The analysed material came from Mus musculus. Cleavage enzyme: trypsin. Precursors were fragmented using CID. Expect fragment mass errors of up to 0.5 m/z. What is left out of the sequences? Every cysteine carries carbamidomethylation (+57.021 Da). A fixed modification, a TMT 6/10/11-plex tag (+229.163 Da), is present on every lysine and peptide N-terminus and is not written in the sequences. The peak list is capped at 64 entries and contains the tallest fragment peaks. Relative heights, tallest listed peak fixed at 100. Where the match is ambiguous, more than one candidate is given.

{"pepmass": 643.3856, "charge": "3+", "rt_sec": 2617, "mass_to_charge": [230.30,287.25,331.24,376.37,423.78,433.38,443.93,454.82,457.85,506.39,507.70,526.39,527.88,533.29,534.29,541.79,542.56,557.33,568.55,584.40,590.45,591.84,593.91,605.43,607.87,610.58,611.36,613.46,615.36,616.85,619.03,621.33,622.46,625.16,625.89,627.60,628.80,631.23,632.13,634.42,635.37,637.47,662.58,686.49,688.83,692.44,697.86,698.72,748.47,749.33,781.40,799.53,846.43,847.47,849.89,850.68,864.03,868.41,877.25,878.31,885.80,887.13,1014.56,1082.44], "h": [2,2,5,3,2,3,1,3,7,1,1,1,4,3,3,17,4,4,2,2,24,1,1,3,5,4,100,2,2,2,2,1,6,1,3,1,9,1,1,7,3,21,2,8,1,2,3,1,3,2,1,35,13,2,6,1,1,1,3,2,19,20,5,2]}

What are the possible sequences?
TPEKPAPGSATGK
Confidence: 99%

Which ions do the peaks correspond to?
331.24 = b1+ | 376.37 = y1+ | 433.38 = y2+ | 541.79 = b6++ | 557.33 = b3+ | 590.45 = b7++ | 605.43 = y4+ | 619.03 = b8++ | 637.47 = precursor-H2O+++ | 686.49 = y10++ | 692.44 = y5+ | 697.86 = b10++ | 748.47 = b11++ | 799.53 = y12++ | 846.43 = y7+ | 847.47 = y7+ 13C | 1014.56 = y9+

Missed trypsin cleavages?
Missed cleavages: none.

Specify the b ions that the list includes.
b1, b3, b6, b7, b8, b10 and b11.

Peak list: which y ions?
y1, y2, y4, y5, y7, y9, y10 and y12.

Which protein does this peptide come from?
Ankyrin-2 (Ank2, Q8C8R3), residues 1905 to 1917.